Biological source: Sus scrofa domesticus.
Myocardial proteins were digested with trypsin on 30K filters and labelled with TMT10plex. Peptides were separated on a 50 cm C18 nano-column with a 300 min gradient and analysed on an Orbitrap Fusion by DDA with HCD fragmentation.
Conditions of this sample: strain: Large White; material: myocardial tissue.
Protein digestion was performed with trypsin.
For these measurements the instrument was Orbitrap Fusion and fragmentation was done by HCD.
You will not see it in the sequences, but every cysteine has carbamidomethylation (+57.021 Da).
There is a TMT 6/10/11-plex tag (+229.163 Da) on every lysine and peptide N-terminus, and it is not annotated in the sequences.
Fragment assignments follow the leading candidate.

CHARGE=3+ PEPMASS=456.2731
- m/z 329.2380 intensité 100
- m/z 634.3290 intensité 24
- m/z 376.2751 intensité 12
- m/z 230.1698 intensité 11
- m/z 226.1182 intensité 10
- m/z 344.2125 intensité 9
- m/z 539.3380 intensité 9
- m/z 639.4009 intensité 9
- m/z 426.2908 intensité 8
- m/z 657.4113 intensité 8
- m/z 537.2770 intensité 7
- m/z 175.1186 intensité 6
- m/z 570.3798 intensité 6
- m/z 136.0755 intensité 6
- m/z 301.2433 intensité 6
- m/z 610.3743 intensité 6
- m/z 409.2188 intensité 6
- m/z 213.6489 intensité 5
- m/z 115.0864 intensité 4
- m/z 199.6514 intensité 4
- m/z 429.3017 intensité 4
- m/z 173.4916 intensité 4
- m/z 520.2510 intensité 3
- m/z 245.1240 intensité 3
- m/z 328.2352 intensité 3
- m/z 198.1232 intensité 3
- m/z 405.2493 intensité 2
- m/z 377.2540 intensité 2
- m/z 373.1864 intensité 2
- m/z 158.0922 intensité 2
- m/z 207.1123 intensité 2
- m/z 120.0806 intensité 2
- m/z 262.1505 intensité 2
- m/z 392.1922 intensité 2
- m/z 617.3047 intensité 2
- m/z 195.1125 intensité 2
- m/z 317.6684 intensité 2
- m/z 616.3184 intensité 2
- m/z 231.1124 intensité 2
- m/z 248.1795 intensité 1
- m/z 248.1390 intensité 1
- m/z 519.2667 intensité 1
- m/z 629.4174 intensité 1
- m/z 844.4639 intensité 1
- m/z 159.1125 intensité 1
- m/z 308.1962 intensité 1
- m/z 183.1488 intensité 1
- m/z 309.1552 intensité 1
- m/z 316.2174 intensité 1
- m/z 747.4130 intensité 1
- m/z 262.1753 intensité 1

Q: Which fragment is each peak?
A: 175.1186 (y1); 262.1505 (y2); 409.2188 (y3); 537.2770 (y4); 634.3290 (y5); 317.6684 (y5^2); 747.4130 (y6); 844.4639 (y7); 329.2380 (b1); 426.2908 (b2); 158.0922 (y1-NH3); 245.1240 (y2-NH3); 392.1922 (y3-NH3); 519.2667 (y4-H2O); 520.2510 (y4-NH3); 616.3184 (y5-H2O); 617.3047 (y5-NH3); 309.1552 (y5-NH3^2); 301.2433 (a1); 195.1125 (int PP); 198.1232 (int PQ-CO); 226.1182 (int PQ); 308.1962 (int PPL); 373.1864 (int PQF); 405.2493 (int PPPL); 120.0806 (immonium F); 230.1698 (whole tag)

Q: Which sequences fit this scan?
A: VPPPLPQFSR [99%]

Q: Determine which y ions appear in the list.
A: y1, y2, y3, y4, y5, y6 and y7.

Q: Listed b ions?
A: b1 and b2.

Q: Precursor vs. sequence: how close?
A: Against the calculated m/z of 456.2730, the error is +0.2 ppm.